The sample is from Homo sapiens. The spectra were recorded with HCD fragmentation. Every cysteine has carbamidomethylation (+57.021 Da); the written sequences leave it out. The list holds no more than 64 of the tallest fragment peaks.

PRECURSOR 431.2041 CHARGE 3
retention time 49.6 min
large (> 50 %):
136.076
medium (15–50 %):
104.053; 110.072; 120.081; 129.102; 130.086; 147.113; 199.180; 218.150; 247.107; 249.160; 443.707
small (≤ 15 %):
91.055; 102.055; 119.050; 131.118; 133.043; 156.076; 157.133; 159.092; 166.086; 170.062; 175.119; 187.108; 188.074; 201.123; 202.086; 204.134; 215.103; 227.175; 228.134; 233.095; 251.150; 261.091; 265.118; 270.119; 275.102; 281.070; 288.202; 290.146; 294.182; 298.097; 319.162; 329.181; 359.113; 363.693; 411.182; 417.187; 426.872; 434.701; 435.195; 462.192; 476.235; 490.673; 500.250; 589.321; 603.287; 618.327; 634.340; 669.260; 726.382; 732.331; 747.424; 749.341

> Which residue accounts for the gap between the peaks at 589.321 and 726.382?
Gap of 137.061 observed, consistent with residue mass 137.059 for histidine (H).

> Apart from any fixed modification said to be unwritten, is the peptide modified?
Negative.

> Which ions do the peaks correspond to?
147.11 = y1+, 218.15 = y2+, 476.24 = y4+, 589.32 = y5+, 726.38 = y6+, 363.69 = y6++, 443.71 = y7++, 500.25 = y8++, 129.10 = y1-H2O+, 130.09 = y1-NH3+, 201.12 = y2-NH3+, 329.18 = y3-H2O+, 434.70 = y7-H2O++, 435.20 = y7-NH3++, 275.10 = b2-H2O+, 102.06 = a1+, 265.12 = a2+, 251.15 = internal HL, 298.10 = internal CH, 411.18 = internal LCH, 110.07 = imm(H), 133.04 = imm(C(cam)), 136.08 = imm(Y)

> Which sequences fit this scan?
EYLCHLEEAK
How sure: near certain

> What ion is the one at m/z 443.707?
The signal at m/z 443.707 is annotated y7++: the last 7 residues (CHLEEAK), charge 2+.

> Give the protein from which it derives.
Ras GTPase-activating-like protein IQGAP1 (IQGAP1, P46940), residues 42 to 51 (shared; other genes: 1).